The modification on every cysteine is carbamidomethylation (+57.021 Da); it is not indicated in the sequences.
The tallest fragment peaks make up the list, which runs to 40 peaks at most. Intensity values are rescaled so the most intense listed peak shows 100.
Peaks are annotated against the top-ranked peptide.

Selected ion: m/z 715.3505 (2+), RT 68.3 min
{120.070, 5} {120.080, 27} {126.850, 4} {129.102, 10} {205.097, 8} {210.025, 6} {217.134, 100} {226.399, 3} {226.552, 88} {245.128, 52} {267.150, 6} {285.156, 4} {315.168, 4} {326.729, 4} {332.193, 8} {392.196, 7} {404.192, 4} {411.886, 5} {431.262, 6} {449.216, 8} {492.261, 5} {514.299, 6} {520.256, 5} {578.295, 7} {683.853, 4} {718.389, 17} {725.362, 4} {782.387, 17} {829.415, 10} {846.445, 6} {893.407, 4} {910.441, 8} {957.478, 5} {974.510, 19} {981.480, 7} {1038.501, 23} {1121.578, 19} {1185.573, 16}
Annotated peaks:
y3	332.193
y4	431.262
y5	578.295
y6	725.362
y7	782.387
y8	910.441
y9	981.480
y10	1038.501
y11	1185.573
b2	245.128
b3	392.196
b4	449.216
b5	520.256
y1-H2O	129.102
y3-NH3	315.168
y5-CH4SO	514.299
y7-CH4SO	718.389
y8-CH4SO	846.445
y8-NH3	893.407
y11-CH4SO	1121.578
a2	217.134
a5	492.261
int FG	205.097
int VNA	285.156
int FGAQ	404.192
Imm-F	120.080
Assignment: PFFGAQGFM(ox)VNAK
Certainty: 99%
Close rivals: -
Modified residues: oxidation on M9 | Formula: C67H96N16O17S | Matched intensity: 71% | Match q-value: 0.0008 | Stretches of unproven order: P1-F2, N11-K13

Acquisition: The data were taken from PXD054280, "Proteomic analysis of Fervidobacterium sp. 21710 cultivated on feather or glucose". Proteins extracted by bead-beating, short SDS-PAGE migration, single band excised, cysteines alkylated, trypsin digestion; peptides analysed on Orbitrap Exploris 480 in data-dependent mode; spectral counting. Sample details: organism: Fervidobacterium sp; strain: DSM 21710; genome: CP126500. For digestion, trypsin was used. The mass spectrometer used for acquisition was Orbitrap Exploris 480.